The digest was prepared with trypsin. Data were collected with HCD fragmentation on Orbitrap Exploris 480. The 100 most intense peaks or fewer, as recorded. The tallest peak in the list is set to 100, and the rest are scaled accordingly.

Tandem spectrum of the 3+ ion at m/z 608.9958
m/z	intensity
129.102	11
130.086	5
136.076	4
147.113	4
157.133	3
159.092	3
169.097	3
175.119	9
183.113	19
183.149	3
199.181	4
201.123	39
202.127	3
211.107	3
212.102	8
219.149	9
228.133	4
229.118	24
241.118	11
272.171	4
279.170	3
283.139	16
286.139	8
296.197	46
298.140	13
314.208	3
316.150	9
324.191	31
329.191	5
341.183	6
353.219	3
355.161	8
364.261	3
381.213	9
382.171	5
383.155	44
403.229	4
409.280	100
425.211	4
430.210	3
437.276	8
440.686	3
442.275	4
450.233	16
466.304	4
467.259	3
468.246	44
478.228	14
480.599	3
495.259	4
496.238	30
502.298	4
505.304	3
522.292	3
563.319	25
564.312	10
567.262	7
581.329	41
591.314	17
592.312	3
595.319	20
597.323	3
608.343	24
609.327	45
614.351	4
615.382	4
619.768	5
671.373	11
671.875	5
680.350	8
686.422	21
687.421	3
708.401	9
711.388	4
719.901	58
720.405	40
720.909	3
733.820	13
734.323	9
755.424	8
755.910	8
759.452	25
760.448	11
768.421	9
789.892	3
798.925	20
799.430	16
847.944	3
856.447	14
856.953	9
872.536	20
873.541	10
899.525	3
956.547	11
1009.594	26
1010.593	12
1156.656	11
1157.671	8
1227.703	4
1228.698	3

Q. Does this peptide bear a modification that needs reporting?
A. No, there is none to report.

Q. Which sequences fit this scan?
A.
1. LDSAPNAFHLGFLLGPR (secure)

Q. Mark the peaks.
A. [(175.119, "y1"), (201.123, "a2"), (202.127, "a2 M+1"), (211.107, "b2-H2O"), (229.118, "b2"), (272.171, "y2"), (283.139, "internal-APN"), (298.140, "b3-H2O"), (316.150, "b3"), (329.191, "y3"), (430.210, "internal-PNAF"), (442.275, "y4"), (505.304, "y9++"), (614.351, "y11++"), (671.373, "y12++"), (671.875, "y12++ M+1"), (680.350, "internal-PNAFHL"), (711.388, "y13-NH3++"), (719.901, "y13++"), (720.405, "y13++ M+1"), (720.909, "y13++ M+2"), (755.424, "y14++"), (759.452, "y7"), (798.925, "y15++"), (799.430, "y15++ M+1"), (847.944, "y16-NH3++"), (856.447, "y16++"), (856.953, "y16++ M+1"), (872.536, "y8"), (873.541, "y8 M+1"), (1009.594, "y9"), (1010.593, "y9 M+1"), (1156.656, "y10"), (1227.703, "y11"), (1228.698, "y11 M+1")]

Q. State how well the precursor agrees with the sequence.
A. We calculate m/z 608.9967, so the error is -1.5 ppm.

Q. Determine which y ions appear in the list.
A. y1, y2, y3, y4, y7, y8, y9, y10, y11, y12, y13, y14, y15 and y16.

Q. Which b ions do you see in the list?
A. b2 and b3.

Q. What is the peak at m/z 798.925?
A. The ion at m/z 798.925 is y15++, corresponding to the last 15 residues (SAPNAFHLGFLLGPR), charge 2+.